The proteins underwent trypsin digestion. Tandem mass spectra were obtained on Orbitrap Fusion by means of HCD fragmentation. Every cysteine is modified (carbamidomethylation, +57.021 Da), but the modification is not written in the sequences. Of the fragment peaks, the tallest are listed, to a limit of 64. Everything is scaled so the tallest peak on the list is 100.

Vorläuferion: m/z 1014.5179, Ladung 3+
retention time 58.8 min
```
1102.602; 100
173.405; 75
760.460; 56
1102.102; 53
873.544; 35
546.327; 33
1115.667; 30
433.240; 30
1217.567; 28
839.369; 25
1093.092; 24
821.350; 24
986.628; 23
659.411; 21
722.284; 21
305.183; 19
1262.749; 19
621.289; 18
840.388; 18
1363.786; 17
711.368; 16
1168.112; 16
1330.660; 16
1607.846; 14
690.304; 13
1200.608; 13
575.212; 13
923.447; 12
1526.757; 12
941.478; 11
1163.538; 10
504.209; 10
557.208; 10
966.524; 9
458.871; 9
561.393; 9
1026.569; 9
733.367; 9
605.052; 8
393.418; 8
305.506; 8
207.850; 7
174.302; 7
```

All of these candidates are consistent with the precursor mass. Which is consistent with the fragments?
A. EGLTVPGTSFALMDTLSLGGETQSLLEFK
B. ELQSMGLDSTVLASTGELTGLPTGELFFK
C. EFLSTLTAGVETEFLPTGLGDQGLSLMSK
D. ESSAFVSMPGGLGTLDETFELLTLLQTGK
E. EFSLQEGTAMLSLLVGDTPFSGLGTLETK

Candidate D.

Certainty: very high
Peak annotations:
305.183	y3+
433.240	y4+
504.209	b5-H2O+
546.327	y5+
621.289	b6+
659.411	y6+
760.460	y7+
821.350	b8-H2O+
839.369	b8+
873.544	y8+
986.628	y9+
1093.092	y21-H2O++
1102.102	y21++
1102.602	y21++ M+1
1115.667	y10+
1163.538	b12+
1262.749	y11+
1363.786	y12+
1607.846	y14+